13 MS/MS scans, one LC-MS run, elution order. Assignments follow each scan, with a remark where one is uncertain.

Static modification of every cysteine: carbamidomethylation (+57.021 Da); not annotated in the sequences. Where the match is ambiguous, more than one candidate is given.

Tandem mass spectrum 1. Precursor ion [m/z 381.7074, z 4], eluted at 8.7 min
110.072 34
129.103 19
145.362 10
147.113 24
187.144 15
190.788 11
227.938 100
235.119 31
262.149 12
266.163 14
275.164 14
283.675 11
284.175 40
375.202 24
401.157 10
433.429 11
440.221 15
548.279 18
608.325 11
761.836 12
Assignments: nothing assigned
Matches: unidentified

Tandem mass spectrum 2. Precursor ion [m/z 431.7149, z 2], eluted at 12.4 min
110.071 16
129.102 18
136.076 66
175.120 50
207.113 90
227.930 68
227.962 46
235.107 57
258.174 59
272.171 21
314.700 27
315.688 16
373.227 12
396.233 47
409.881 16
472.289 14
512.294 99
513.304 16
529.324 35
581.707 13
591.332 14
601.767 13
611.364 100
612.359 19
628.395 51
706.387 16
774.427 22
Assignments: nothing assigned
Matches: no peptide assigned

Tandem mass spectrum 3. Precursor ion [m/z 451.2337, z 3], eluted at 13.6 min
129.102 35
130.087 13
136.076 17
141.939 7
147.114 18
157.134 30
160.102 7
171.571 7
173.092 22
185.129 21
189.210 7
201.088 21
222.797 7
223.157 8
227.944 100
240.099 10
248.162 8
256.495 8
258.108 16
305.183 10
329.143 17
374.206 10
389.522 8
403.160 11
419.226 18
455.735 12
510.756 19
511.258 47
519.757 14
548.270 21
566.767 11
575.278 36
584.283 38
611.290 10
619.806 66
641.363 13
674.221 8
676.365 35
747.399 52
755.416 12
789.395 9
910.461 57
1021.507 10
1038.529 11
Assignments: 129.10 = y1-18; 130.09 = y1-17; 136.08 = immonium Y; 147.11 = y1; 157.13 = a2; 173.09 = internal-AE-28; 185.13 = b2; 201.09 = internal-AE; 240.10 = internal-EQ-18; 248.16 = y2; 258.11 = internal-EQ; 305.18 = y3; 374.21 = y7^2; 419.23 = y4; 455.74 = y8^2; 510.76 = y9-18^2; 511.26 = y9-17^2; 519.76 = y9^2; 548.27 = y5; 575.28 = y10-18^2; 584.28 = y10^2; 611.29 = y11-17^2; 619.81 = y11^2; 676.37 = y6; 747.40 = y7; 910.46 = y8; 1021.51 = y9-17; 1038.53 = y9
Matches: {"LAEQYAKENGTK": "99%"}
Precursor mass error: +1.0 ppm
Bond coverage: 11 of 11
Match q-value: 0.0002
Order not shown by the fragments: none

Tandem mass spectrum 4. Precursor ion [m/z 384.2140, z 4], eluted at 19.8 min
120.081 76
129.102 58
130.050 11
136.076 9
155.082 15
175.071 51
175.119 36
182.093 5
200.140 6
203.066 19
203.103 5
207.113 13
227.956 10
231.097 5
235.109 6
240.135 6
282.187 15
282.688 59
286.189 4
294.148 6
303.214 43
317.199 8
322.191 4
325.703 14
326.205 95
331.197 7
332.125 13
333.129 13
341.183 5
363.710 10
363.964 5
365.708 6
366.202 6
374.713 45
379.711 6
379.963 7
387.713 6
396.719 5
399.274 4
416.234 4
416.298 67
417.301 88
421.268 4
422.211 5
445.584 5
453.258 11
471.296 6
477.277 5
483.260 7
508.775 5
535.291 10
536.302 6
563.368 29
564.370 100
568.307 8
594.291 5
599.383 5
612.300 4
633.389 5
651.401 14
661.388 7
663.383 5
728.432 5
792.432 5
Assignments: 129.10 = y1-18; 182.09 = b2-18; 294.15 = y2; 379.71 = p-18^4; 379.96 = p-18^4 isotope; 387.71 = y6-18^2; 396.72 = y6^2; 422.21 = y3; 445.58 = y11^3; 453.26 = y7^2; 471.30 = y4-64; 483.26 = b5-17; 508.78 = y8-18^2; 535.29 = y4; 568.31 = y9^2; 612.30 = b6-17; 663.38 = y5; 728.43 = y6-64; 792.43 = y6
Matches: {"QAAKTEIEKLQM(ox)K": "90%"}
Precursor mass error: +2.4 ppm
Bond coverage: 8 of 12
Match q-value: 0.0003
Order not shown by the fragments: Q1-A2, A3-K4, T5-E6, M12-K13

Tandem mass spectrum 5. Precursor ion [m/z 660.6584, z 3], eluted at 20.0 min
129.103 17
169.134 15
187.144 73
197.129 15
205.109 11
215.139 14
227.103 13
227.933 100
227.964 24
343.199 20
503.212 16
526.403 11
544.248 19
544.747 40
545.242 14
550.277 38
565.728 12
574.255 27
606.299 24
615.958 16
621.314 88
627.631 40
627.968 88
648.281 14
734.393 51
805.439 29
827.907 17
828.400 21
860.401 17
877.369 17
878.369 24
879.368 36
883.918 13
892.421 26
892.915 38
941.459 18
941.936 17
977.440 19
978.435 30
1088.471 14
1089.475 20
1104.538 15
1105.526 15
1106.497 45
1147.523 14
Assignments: 169.13 = a2; 197.13 = b2; 343.20 = internal-AIAS; 550.28 = y4; 621.31 = y5; 627.63 = y17^3; 627.97 = y17^3 isotope; 734.39 = y6; 805.44 = y7; 827.91 = y15^2; 883.92 = y16-17^2; 892.42 = y16^2; 892.92 = y16^2 isotope
Matches: {"VPESTKAEM(ox)DAAIASCKR": "90%"}
Precursor mass error: +4.1 ppm
Bond coverage: 7 of 17
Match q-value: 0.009
Order not shown by the fragments: S4-A11, S15-R18

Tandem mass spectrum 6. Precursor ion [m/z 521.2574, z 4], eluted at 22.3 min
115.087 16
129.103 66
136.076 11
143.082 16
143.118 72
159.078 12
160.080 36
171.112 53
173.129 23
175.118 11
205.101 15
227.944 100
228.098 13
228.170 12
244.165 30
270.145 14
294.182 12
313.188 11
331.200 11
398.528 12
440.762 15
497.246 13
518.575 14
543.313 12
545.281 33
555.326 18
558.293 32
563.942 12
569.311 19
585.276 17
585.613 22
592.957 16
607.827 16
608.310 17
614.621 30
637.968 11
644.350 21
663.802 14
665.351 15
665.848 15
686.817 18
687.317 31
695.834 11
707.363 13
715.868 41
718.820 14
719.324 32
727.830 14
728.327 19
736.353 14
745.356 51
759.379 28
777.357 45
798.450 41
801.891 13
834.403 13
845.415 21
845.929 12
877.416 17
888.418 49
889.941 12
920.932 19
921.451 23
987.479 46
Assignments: 129.10 = y1-18; 143.12 = a2; 171.11 = b2; 294.18 = y2; 518.58 = y12^3; 569.31 = y4; 585.28 = y14^3; 585.61 = y14^3 isotope; 637.97 = y16^3; 718.82 = y11-18^2; 727.83 = y11^2; 728.33 = y11^2 isotope; 745.36 = y12-64^2; 777.36 = y12^2; 845.42 = y14-64^2; 877.42 = y14^2; 920.93 = y15^2
Matches: {"VAASSIVQM(ox)KDDHDKM(ox)FK": "90%"}
Precursor mass error: +4.0 ppm
Bond coverage: 7 of 17
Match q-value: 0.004
Order not shown by the fragments: V1-A2, S5-I6, Q8-D14, K15-M16, F17-K18

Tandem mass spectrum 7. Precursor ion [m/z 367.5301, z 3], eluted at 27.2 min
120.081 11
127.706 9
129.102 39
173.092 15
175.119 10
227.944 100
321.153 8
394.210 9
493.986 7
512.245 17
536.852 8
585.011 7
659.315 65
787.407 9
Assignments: 120.08 = immonium F; 173.09 = a2; 175.12 = y1; 321.15 = y2-17; 394.21 = y6^2; 512.25 = y4; 659.32 = y5; 787.41 = y6
Matches: {"AEIKFSSYR": "90%"}
Precursor mass error: +2.1 ppm
Bond coverage: 4 of 8
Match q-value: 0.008
Order not shown by the fragments: A1-I3, S6-Y8

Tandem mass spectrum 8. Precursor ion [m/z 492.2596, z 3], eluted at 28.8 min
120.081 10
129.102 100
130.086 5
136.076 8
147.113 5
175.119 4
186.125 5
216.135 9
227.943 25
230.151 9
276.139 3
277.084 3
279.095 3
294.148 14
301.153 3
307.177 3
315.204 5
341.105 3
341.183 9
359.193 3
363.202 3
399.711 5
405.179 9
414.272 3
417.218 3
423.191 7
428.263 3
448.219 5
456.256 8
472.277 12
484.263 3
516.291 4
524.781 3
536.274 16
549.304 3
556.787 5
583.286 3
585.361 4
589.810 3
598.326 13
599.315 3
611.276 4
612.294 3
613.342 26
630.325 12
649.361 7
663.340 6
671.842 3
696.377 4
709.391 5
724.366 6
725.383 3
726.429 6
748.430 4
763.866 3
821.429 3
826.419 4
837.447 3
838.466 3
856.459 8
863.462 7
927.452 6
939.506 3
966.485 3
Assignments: 120.08 = immonium F; 129.10 = y1-18; 130.09 = y1-17; 136.08 = immonium Y; 147.11 = y1; 216.14 = b2; 230.15 = y2-64; 276.14 = y2-18; 294.15 = y2; 301.15 = internal-GKD; 359.19 = y3-64; 363.20 = b3; 405.18 = y3-18; 423.19 = y3; 448.22 = internal-FGKD; 472.28 = y4-64; 536.27 = y4; 556.79 = y9^2; 585.36 = y5-64; 598.33 = y10-64^2; 630.33 = y10^2; 649.36 = y5; 663.34 = b6; 748.43 = y6-64; 826.42 = b7; 927.45 = y7; 939.51 = b8
Matches: {"SKFGKDYLLEM(ox)K": "99%"}
Precursor mass error: +2.2 ppm
Bond coverage: 9 of 11
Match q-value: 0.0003
Order not shown by the fragments: S1-K2, G4-K5

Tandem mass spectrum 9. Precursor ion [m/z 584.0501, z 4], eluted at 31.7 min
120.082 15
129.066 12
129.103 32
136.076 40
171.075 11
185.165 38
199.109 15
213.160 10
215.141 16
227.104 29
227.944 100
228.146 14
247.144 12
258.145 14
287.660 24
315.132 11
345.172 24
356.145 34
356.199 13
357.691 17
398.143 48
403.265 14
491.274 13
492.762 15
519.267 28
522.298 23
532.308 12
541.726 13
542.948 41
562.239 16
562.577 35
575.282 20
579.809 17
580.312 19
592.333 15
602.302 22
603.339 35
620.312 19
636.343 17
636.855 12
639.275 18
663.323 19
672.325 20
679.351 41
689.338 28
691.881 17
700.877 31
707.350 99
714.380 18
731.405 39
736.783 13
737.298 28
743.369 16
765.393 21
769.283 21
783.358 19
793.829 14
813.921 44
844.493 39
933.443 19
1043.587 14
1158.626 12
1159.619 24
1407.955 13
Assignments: 129.10 = y1-18; 136.08 = immonium Y; 199.11 = internal-PE-28; 227.10 = internal-PE; 228.15 = b2; 258.15 = y2-17; 315.13 = internal-DAQ; 345.17 = b6-18^2; 356.15 = internal-PEE; 356.20 = b3; 357.69 = y6-17^2; 403.27 = y3; 491.27 = a4; 519.27 = b4; 522.30 = y9^2; 532.31 = y4; 542.95 = y14^3; 579.81 = y10^2; 580.31 = y10^2 isotope; 602.30 = b5-18; 603.34 = y5; 620.31 = b5; 636.34 = y11^2; 672.33 = b12-18^2; 679.35 = a6; 689.34 = b6-18; 691.88 = y12-18^2; 700.88 = y12^2; 707.35 = b6; 714.38 = y6-17; 731.41 = y6; 765.39 = y13^2; 813.92 = y14^2; 844.49 = y7; 933.44 = b8; 1043.59 = y9; 1158.63 = y10
Matches: {"ARQYTSPEEIDAQLQAEKQK": "99%"}
Precursor mass error: +2.3 ppm
Bond coverage: 15 of 19
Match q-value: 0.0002
Order not shown by the fragments: A1-R2, A12-Q13, K18-K20

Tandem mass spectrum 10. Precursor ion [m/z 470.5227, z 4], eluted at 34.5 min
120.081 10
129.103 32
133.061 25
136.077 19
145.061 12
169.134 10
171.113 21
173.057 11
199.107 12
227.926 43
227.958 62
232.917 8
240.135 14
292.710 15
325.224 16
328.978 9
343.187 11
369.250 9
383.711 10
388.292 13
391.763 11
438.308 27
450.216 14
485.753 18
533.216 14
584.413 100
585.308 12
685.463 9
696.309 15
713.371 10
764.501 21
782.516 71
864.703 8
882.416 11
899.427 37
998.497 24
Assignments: 129.10 = y1-18; 145.06 = a2; 171.11 = internal-GL; 173.06 = b2; 199.11 = internal-PT; 292.71 = y5^2; 325.22 = internal-PVK; 388.29 = y3; 391.76 = y7^2; 438.31 = internal-PVKI; 450.22 = b8^2; 584.41 = y5; 685.46 = y6; 764.50 = y7-18; 782.52 = y7; 899.43 = b8; 998.50 = b9
Matches: {"DGLQNEKNVVPTPVKIK": "90%"}
Precursor mass error: +2.2 ppm
Bond coverage: 7 of 16
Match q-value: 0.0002
Order not shown by the fragments: D1-G2, L3-N8, P13-V14, K15-K17

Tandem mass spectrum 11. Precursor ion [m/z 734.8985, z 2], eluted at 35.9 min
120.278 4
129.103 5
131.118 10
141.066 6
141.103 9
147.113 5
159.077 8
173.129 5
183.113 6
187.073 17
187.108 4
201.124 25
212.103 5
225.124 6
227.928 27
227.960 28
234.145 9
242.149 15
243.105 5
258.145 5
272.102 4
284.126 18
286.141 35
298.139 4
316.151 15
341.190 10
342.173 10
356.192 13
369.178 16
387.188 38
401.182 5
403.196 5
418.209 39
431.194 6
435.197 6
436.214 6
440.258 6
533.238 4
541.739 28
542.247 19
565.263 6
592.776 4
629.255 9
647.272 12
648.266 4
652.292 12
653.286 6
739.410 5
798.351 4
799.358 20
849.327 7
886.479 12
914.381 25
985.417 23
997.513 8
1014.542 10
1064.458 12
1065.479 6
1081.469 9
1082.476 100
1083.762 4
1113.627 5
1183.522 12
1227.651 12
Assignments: 129.10 = y1-18; 147.11 = y1; 225.12 = b2-17; 242.15 = b2; 341.19 = y3; 356.19 = b3; 440.26 = y4; 739.41 = y7; 886.48 = y8; 997.51 = y9-17; 1014.54 = y9; 1227.65 = y11
Matches: {"IQNVQFEAVVGHK": "90%"}
Precursor mass error: -0.7 ppm
Bond coverage: 8 of 12
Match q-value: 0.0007
Order not shown by the fragments: I1-Q2, E7-V9, G11-H12

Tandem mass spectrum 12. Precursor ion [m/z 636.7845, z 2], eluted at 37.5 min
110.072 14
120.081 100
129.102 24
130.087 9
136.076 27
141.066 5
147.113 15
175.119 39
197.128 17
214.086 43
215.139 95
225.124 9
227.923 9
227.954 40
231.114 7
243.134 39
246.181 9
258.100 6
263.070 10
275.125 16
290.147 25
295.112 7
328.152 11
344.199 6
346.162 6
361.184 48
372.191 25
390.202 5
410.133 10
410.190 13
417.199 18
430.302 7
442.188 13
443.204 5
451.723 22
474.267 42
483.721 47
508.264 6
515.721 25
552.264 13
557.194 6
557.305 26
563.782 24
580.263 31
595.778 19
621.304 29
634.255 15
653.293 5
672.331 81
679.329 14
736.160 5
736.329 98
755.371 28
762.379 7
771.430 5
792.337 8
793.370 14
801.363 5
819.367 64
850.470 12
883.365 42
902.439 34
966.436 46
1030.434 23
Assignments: 120.08 = immonium F; 175.12 = y1; 215.14 = a2; 225.12 = b2-18; 243.13 = b2; 263.07 = internal-M(ox)D; 290.15 = y2; 295.11 = internal-FM(ox); 361.18 = y3; 372.19 = b3-18; 390.20 = b3; 410.19 = y7-64^2; 442.19 = y7^2; 474.27 = y4; 483.72 = y8-64^2; 515.72 = y8^2; 557.31 = y5-64; 621.30 = y5; 634.26 = b5-18; 672.33 = y6-64; 736.33 = y6; 819.37 = y7-64; 883.37 = y7; 966.44 = y8-64; 1030.43 = y8
Matches: {"ELFM(ox)DM(ox)LADR": "99%"}
Precursor mass error: +1.4 ppm
Bond coverage: 8 of 9
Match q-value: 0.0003
Order not shown by the fragments: E1-L2

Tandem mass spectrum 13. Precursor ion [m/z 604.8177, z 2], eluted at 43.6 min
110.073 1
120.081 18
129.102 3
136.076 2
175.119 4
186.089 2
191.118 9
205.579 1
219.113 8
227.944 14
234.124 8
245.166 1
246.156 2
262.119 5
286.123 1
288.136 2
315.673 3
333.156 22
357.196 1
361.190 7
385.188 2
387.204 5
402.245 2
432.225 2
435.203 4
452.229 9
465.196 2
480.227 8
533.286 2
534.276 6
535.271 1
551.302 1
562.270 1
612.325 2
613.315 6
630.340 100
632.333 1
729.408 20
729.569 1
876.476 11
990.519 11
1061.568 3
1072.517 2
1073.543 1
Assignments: 120.08 = immonium F; 175.12 = y1; 186.09 = internal-AN; 191.12 = a2; 219.11 = b2; 234.12 = internal-NF-28; 246.16 = y2; 262.12 = internal-NF; 286.12 = internal-PMG; 288.14 = internal-MGV; 315.67 = y6^2; 333.16 = b3; 361.19 = internal-NFV; 385.19 = internal-VPMG; 402.25 = y4; 432.23 = internal-ANFV; 452.23 = a4; 480.23 = b4; 533.29 = y5; 562.27 = b5-17; 613.32 = y6-17; 630.34 = y6; 729.41 = y7; 876.48 = y8; 990.52 = y9
Matches: {"FANFVPMGVAR": "99%"}
Precursor mass error: +3.0 ppm
Bond coverage: 8 of 10
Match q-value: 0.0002
Order not shown by the fragments: F1-A2, G8-V9

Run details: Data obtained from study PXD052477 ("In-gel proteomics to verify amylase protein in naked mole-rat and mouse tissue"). The study covers Mus musculus and Heterocephalus glaber. Sample conditions: extract: in-gel tryptic digest. The peptides come from proteins digested with trypsin. Peptides were fragmented with HCD and the spectra were recorded on Orbitrap Exploris 480.